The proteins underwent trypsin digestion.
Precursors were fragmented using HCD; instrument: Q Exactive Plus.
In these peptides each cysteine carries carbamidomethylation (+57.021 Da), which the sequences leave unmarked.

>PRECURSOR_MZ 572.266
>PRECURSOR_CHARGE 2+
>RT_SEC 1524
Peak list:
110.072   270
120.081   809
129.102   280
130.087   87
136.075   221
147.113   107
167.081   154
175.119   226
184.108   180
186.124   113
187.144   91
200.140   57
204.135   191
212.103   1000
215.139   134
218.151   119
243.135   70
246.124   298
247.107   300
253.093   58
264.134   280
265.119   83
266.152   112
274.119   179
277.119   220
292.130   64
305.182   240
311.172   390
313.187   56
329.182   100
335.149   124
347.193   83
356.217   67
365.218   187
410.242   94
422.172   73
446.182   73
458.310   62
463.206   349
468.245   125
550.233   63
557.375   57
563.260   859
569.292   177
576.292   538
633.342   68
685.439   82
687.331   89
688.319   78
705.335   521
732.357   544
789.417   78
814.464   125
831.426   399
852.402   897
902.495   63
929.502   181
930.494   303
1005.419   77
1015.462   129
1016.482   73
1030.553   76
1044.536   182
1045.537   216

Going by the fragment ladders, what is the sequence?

With m/z 572.266 and charge 2+, the precursor has a neutral mass of 1142.517 Da.

y series, read from the C-terminus, beginning at water plus a proton (19.018):
y1 175.119: +156.101 = R
y2 335.149: +160.030 = C(+57.02)
y3 463.206: +128.057 = Q
y4 576.292: +113.086 = L/I
y5 705.335: +129.043 = E
y6 852.402: +147.067 = F
y7 1015.462: +163.060 = Y
What remains between the final y ion and the whole peptide (MH+)? 128.06 = Q

We match the spectrum to QYFELQCR, calculated mass 1142.518 Da. These steps cannot tell L from I.

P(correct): 0.99
Peak labels: 852.402 (y6), 563.260 (precursor-H2O++), 120.081 (immonium F), 576.292 (y4), 705.335 (y5), 463.206 (y3), 264.134 (a2), 175.119 (y1), 136.075 (immonium Y), 277.119 (int FE), 274.119 (b2-H2O), 215.139 (int EL-CO), 1015.462 (y7), 335.149 (y2), 687.331 (y5-H2O), 422.172 (b3-NH3), 446.182 (y3-NH3), 243.135 (int EL), 292.130 (b2), 550.233 (b4-H2O)